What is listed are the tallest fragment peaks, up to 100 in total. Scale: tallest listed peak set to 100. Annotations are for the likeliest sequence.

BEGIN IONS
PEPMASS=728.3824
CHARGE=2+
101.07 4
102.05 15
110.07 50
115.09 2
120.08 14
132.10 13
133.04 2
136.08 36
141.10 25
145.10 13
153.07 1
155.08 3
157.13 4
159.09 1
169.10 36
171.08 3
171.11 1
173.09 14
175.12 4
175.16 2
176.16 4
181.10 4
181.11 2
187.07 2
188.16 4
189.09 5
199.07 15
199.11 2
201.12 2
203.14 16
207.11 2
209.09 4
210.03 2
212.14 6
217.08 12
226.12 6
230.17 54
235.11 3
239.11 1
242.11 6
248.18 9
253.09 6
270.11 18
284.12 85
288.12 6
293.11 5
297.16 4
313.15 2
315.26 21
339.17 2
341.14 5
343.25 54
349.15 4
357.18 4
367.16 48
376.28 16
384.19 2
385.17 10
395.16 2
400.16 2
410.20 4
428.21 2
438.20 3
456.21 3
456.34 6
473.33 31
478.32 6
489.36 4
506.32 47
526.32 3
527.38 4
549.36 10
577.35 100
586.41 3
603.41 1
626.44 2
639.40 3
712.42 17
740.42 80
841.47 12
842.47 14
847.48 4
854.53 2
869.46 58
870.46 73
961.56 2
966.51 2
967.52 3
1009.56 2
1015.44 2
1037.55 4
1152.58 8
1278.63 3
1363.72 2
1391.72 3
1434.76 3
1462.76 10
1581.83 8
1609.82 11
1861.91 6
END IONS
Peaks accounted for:
* 132.10 = y1
* 203.14 = y2
* 343.25 = b1
* 506.32 = b2
* 577.35 = b3
* 740.42 = b4
* 869.46 = b5
* 966.51 = b6
* 1037.55 = b7
* 1152.58 = b8
* 315.26 = a1
* 478.32 = a2
* 549.36 = a3
* 712.42 = a4
* 841.47 = a5
* 1009.56 = a7
* 270.11 = internal-ADT-H2O
* 284.12 = internal-PAD
* 288.12 = internal-ADT
* 385.17 = internal-PADT
* 456.21 = internal-PADTA
* 102.05 = imm(E)
* 136.08 = imm(Y)
* 230.17 = tag ion
Candidates:
#1 [TMT6plex]-LYAYEPADTAL, probability 99%
Explained intensity: 54%; Bond coverage: 10 of 10; Source protein: Anterior gradient protein 2 homolog (AGR2, O95994); Peptide ends: one end was not made by the enzyme; Residues the ladder does not order: none

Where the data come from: The sample under study is from Homo sapiens. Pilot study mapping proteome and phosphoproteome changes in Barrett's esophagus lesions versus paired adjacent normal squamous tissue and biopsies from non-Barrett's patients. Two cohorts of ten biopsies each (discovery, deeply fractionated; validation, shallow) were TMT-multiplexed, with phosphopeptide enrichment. Sample conditions: material: esophageal biopsy; multiplexed: Barrett's esophagus, paired adjacent normal and non-Barrett's control biopsies. enzyme=trypsin. The experiment used Q Exactive HF-X as its mass spectrometer. These are deconvoluted peaks, so an ion of higher charge, the precursor included, can appear at its 1+ m/z.